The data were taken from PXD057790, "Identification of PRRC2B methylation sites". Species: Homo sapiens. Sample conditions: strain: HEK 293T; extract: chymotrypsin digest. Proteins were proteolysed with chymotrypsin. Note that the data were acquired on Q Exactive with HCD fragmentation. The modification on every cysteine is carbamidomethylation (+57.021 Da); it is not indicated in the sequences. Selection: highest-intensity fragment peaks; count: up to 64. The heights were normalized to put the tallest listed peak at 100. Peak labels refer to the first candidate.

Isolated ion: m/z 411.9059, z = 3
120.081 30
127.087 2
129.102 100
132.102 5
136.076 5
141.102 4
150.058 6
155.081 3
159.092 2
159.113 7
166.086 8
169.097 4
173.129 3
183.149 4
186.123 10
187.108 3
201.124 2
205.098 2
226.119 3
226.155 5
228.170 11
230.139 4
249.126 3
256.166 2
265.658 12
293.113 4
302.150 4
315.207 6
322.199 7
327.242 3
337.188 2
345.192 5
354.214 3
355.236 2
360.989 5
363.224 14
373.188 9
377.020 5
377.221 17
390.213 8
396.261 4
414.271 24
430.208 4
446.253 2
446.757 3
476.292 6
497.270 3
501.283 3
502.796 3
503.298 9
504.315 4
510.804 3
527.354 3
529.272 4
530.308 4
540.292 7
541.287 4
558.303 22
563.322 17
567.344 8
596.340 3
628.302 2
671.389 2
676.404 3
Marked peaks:
150.058 y1+
249.126 y2+
377.221 y3+
476.292 y4+
563.322 y5+
676.404 y6+
186.123 b2+
390.213 b4+
558.303 b6+
671.389 b7+
169.097 b2-NH3+
373.188 b4-NH3+
540.292 b6-H2O+
530.308 a6+
226.119 int GPA
302.150 int FGP
327.242 int VKV
414.271 int SVKV
120.081 Imm-F
Peptide: GKFGPALSVKVM
Certainty: 0.99
Alternative assignments: none in contention
Chemical formula: C57H96N14O14S
Precursor error: +0.6 ppm
Bonds covered: 8 of 11
Observed mass: 1232.696 Da
Termini: one end was not made by the enzyme